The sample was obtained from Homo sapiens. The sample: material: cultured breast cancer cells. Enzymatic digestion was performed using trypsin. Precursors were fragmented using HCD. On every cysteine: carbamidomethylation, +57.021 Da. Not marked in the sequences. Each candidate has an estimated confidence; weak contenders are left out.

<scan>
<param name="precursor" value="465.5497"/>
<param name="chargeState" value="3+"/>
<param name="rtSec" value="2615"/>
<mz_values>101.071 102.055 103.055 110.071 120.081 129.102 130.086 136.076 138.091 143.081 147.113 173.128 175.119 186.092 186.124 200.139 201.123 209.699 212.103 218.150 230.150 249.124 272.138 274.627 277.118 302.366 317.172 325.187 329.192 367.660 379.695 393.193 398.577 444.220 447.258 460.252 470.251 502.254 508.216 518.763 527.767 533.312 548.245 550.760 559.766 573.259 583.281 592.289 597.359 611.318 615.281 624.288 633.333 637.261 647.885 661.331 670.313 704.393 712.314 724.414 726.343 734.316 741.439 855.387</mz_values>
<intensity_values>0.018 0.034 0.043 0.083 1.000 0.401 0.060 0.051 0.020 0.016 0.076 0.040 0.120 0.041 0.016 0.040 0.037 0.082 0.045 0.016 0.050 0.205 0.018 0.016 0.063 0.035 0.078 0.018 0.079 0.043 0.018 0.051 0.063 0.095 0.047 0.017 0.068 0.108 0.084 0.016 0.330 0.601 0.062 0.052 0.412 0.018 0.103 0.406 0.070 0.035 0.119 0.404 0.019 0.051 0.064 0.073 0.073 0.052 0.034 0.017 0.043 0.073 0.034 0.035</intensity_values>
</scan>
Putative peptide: FEDRLPEDM[Oxidation]AR
Confidence: high, 99%
PTMs: oxidation on M9
Formula: C58H91N17O21S
Calculated monoisotopic mass: 1393.6296 Da
Precursor mass error: -1.7 ppm
Backbone bonds with an ion: 9 of 10
Observed mass: 1393.627 Da
Residues whose order the peaks leave open: M9-A10
Fragment assignments: [(175.119, "y1"), (393.193, "y3"), (508.216, "y4"), (637.261, "y5"), (734.316, "y6"), (367.660, "y6 2+"), (502.254, "y8 2+"), (559.766, "y9 2+"), (624.288, "y10 2+"), (277.118, "b2"), (548.245, "b4"), (274.627, "b4 2+"), (661.331, "b5"), (379.695, "b6 2+"), (444.220, "b7 2+"), (329.192, "y3-CH4SO"), (573.259, "y5-CH4SO"), (670.313, "y6-CH4SO"), (470.251, "y8-CH4SO 2+"), (527.767, "y9-CH4SO 2+"), (550.760, "y9-H2O 2+"), (592.289, "y10-CH4SO 2+"), (615.281, "y10-H2O 2+"), (249.124, "a2"), (633.333, "a5"), (272.138, "internal DR"), (102.055, "imm. E"), (120.081, "imm. F")]